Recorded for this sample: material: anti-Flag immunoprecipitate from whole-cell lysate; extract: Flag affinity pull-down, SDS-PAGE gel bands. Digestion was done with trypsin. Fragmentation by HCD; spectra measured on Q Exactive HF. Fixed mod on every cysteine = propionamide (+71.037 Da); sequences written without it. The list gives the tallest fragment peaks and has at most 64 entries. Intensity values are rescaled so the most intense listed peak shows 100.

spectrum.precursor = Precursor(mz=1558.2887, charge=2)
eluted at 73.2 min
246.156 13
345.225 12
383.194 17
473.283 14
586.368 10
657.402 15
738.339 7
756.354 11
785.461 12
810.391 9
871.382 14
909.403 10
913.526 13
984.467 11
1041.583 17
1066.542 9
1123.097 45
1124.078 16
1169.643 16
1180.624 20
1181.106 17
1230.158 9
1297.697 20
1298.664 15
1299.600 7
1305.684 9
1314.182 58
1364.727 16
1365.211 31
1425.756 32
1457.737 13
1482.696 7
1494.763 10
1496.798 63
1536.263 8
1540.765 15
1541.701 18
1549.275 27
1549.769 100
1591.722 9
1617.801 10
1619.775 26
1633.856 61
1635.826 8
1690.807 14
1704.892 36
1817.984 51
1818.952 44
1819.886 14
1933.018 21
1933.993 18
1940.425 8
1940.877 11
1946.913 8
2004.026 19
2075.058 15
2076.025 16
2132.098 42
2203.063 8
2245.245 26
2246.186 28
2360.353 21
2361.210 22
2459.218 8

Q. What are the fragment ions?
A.
1549.77	precursor-NH3++
1496.80	y13+
1633.86	y14+
1314.18	y25++
1817.98	y16+
1123.10	y21++
2132.10	y20+
1704.89	y15+
1425.76	y12+
1549.28	precursor-H2O++
1619.78	b17+
1933.02	y17+
1297.70	y11+
1180.62	y22++
2004.03	y18+
383.19	internal PAVD
1041.58	y9+
1169.64	y10+
1364.73	y26++
2075.06	y19+
657.40	y6+
1690.81	b18+
473.28	y4+
871.38	b9+
1457.74	y28++
246.16	y2+
913.53	y8+
785.46	y7+
345.23	y3+
984.47	b10+
756.35	b8+
586.37	y5+
810.39	b17++
1305.68	y25-NH3++
1230.16	y23++
1066.54	y20++
2203.06	b22+
1946.91	b20+
738.34	b8-H2O+
1482.70	b16+

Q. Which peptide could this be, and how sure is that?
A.
  SNGETPAVDIGAADLAHAQQQQQQALQVAR	99%

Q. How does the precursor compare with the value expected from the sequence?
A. The calculated m/z comes out at 1558.2794, for an error of +6.0 ppm.

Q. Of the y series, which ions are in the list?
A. y2, y3, y4, y5, y6, y7, y8, y9, y10, y11, y12, y13, y14, y15, y16, y17, y18, y19, y20, y21, y22, y23, y25, y26 and y28.

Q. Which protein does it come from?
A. Forkhead box protein P1 (FOXP1, Q9H334), residues 37 to 66.

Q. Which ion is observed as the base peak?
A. The peak at m/z 1549.769 comes from precursor-NH3++, that is, the whole peptide after loss of ammonia.